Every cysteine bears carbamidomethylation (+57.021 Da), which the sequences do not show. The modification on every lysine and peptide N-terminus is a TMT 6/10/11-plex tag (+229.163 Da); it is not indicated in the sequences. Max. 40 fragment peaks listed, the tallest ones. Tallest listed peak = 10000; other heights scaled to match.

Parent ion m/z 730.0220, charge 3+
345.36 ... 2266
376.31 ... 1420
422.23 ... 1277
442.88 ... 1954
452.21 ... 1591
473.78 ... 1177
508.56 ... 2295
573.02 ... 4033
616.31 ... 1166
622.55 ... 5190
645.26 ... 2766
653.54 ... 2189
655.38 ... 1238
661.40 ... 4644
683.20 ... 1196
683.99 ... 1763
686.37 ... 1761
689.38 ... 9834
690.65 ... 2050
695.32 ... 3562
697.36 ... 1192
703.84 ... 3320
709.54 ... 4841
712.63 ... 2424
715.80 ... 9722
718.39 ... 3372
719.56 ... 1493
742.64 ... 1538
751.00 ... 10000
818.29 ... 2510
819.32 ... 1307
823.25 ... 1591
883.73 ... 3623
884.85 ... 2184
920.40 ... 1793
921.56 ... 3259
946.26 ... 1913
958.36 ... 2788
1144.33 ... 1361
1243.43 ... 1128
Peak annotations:
mz,ion
422.23,y3+
508.56,b8-H2O++
645.26,y5-H2O+
683.20,b11++
718.39,b5+
719.56,b5+ isotope
823.25,y6+
883.73,b14++
920.40,b7+
Sequence: CTAGVTTLGQFCQLCSR (confidence 0.90)
Mods: only the fixed ones
Molecular formula: C87[13C]4H151N26[15N]O29S3
Theoretical neutral mass: 2187.0438 Da
Precursor error: +0.2 ppm
Bond coverage: 4 of 16
Neutral mass: 2187.044 Da
Residues the ladder does not order: C1-V5, L8-F11, C12-L14, C15-R17

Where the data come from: The sample originates from Homo sapiens. The sample: run type: fraction series; material: hiPSC-derived pancreatic endocrine cells and adult pancreatic islets (mixed in TMT pool); extract: basic pH reversed-phase peptide fraction. Protein cleavage by trypsin. MS instrument: Orbitrap Fusion | fragmentation: CID. Expect fragment mass errors of up to 0.5 m/z.